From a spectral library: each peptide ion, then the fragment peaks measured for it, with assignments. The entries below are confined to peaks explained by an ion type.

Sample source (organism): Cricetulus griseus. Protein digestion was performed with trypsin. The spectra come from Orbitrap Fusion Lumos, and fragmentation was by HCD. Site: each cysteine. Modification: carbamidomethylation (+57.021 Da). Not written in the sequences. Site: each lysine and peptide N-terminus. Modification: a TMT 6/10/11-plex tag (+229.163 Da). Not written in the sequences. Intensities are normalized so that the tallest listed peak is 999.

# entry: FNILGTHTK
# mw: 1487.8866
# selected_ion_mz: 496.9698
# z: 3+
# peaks
120.081=78 = immonium F; 211.119=40 = internal TH-CO; 230.170=682 = cleaved tag; 239.114=129 = internal TH; 298.689=326 = y3-H2O^2+; 307.695=142 = y3^2+; 349.214=60 = y4-H2O^2+; 349.244=45 = a1; 376.276=544 = y1; 377.239=172 = b1;
459.312=121 = y2-H2O; 463.286=94 = a2; 477.323=999 = y2; 490.965=80 = p-H2O^3+; 491.281=973 = b2; 576.370=483 = a3; 596.372=56 = y3-H2O; 604.365=807 = b3; 614.382=210 = y3; 689.453=61 = a4;
715.429=50 = y4; 717.449=265 = b4; 754.439=91 = y5-H2O; 772.450=177 = y5; 774.470=402 = b5; 847.523=136 = a6; 857.507=111 = b6-H2O; 875.517=174 = b6; 885.534=60 = y6
Confidence: 99%

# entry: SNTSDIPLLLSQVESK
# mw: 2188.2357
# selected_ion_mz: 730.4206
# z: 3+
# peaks
183.113=30 = internal LS-H2O; 183.149=123 = internal IP-CO; 199.181=33 = internal LL-CO; 201.124=43 = internal LS; 211.144=187 = internal IP; 216.098=71 = internal NT; 227.176=26 = internal LL; 230.170=379 = cleaved tag; 324.229=105 = internal IPL; 376.277=370 = y1;
431.246=47 = b2; 463.308=330 = y2; 532.294=36 = b3; 574.341=72 = y3-H2O; 592.351=501 = y3; 619.326=32 = b4; 691.420=309 = y4; 716.342=35 = b5-H2O; 734.353=999 = b5; 801.469=38 = y5-H2O;
802.454=55 = y5-NH3; 819.478=69 = y5; 829.426=25 = b6-H2O; 847.437=897 = b6; 888.500=30 = y6-H2O; 906.511=223 = y6; 944.490=79 = b7; 1019.594=79 = y7; 1029.578=51 = a8; 1057.574=365 = b8;
1170.657=105 = b9
Confidence: 99%